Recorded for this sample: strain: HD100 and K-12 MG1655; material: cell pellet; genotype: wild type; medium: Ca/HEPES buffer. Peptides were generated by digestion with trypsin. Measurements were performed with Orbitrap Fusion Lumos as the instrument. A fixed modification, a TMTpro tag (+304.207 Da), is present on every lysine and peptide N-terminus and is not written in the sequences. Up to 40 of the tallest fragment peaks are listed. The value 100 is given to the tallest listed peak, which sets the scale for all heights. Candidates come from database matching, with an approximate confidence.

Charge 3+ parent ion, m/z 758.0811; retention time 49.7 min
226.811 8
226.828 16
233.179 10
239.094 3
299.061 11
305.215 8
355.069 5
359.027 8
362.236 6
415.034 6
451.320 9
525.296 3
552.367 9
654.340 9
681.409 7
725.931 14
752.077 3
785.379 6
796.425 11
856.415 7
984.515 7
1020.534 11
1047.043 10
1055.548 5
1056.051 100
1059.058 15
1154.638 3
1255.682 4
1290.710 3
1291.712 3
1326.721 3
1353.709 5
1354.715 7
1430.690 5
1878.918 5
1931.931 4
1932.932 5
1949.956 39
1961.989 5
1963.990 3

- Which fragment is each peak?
  * 451.320 = y1 +K
* 552.367 = y2 +T
* 681.409 = y3 +E
* 796.425 = y4 +D
* 362.236 = b1 +G
* 525.296 = b2 +Y
* 654.340 = b3 +E
* 785.379 = b4 +M
* 856.415 = b5 +A
* 752.077 = parent-H2O+++
* 305.215 = cleaved tag

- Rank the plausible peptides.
  GYEMATSKDETK (confidence 99%)

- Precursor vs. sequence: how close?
  The m/z should be 758.0819 in theory, so the error is -1.0 ppm.

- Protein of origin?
  DUF3972 domain-containing protein (Bd3881, Q6MGP3), residues 78 to 89.

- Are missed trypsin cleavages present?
  1, C-terminal to K8.

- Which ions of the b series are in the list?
  b1, b2, b3, b4 and b5.